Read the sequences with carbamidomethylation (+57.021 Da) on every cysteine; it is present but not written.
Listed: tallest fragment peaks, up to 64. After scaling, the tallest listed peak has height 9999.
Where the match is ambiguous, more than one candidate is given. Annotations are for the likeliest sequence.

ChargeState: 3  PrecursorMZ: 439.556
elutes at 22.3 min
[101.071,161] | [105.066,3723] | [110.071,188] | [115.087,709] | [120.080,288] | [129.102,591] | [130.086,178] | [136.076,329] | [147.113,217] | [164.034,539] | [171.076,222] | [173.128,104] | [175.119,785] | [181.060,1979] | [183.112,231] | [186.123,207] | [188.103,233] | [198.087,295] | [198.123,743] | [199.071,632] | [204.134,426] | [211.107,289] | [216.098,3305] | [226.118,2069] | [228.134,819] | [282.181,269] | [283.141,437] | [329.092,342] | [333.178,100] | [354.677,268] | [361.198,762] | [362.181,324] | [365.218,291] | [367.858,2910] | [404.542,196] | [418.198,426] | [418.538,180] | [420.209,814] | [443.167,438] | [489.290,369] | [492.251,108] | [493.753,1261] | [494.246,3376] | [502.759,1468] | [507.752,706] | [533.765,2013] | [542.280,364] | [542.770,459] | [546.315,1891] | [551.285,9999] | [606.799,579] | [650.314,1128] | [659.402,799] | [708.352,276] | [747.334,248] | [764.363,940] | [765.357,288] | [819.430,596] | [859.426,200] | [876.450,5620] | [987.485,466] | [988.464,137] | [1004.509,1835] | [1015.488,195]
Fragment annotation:
| m/z | ion |
|---|---|
| 101.07 | imm. Q |
| 175.12 | y1+ |
| 186.12 | internal-GK |
| 188.10 | a2+ |
| 198.09 | b2-H2O+ |
| 198.12 | internal-QP-CO |
| 199.07 | b2-NH3+ |
| 216.10 | b2+ |
| 226.12 | internal-QP |
| 283.14 | internal-PQG |
| 361.20 | y2+ |
| 367.86 | y9+++ |
| 443.17 | internal-PQGC |
| 489.29 | y3+ |
| 494.25 | y8-NH3++ |
| 502.76 | y8++ |
| 542.77 | y9-NH3++ |
| 546.32 | y4+ |
| 551.29 | y9++ |
| 606.80 | y10-NH3++ |
| 659.40 | y5+ |
| 819.43 | y6+ |
| 859.43 | y7-NH3+ |
| 876.45 | y7+ |
| 987.49 | y8-NH3+ |
| 1004.51 | y8+ |
Potential peptides:
1) SQPQGCLGKWR - 99%
PTMs: only the fixed ones
Chemical formula: C56H89N19O16S
Calculated mass: 1315.6455 Da
Explained intensity: 65%
Bonds covered: 9 of 10
Precursor neutral mass: 1315.646 Da

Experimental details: MS instrument: Orbitrap Fusion ETD | fragmentation: HCD. Sample: chemically synthesised peptides.